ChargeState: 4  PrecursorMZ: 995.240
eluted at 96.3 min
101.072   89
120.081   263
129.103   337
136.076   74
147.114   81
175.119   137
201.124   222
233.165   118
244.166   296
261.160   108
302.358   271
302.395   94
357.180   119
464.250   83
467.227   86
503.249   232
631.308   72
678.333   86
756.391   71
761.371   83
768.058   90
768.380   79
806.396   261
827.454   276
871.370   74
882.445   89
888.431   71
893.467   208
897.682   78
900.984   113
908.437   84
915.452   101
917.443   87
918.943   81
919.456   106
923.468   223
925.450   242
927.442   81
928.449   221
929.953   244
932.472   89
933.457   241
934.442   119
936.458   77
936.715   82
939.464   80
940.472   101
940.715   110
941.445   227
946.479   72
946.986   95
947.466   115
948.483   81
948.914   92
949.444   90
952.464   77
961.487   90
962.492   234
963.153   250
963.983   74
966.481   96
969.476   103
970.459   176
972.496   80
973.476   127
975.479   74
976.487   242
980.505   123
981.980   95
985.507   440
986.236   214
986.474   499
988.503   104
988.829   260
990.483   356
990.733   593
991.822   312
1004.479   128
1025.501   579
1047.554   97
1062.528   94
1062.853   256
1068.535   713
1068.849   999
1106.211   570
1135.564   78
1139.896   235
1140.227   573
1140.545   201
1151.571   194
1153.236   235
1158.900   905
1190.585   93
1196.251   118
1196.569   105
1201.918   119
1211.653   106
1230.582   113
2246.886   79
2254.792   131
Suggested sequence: LSSSQGTIETSLQDIDSRLSPGGSLADAWAHQEGTHPK as its M+1 isotope
Confidence in the match: very likely
Modified residues: none
Elemental formula: C168H266N50O62
Theoretical neutral mass: 3975.9199 Da
Share of listed intensity explained: 46%
Cleavages seen: 18 of 37
Protein's organism: Homo sapiens
Stretches of unproven order: L1-S2, S4-Q5, S11-Q13, D14-I15, S17-L19, P21-D27, W29-A30, H31-H36
Fragment ions: 1158.90 y33+++, 1068.54 y30+++, 990.73 precursor-NH3++++, 1025.50 y29+++, 1140.23 y32+++ iso1, 1106.21 y31+++, 986.47 b10-H2O, 990.48 precursor-H2O++++, 129.10 y1-H2O, 991.82 y28+++, 244.17 y2, 806.40 y23+++, 929.95 y18++, 933.46 y8, 1139.90 y32+++, 503.25 b5, 201.12 b2, 1151.57 y22++, 1004.48 b10, 973.48 y19++, 357.18 b4-H2O, 1230.58 y35+++, 915.45 y8-H2O, 1190.59 y10, 768.06 y22+++, 101.07 immonium Q, 882.45 y25+++, 467.23 y8++, 147.11 y1, 631.31 y11++, 756.39 b8-H2O

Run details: The sample material stems from Homo sapiens. The sample: material: cultured breast cancer cells. enzyme=trypsin. Peptide fragmentation: HCD.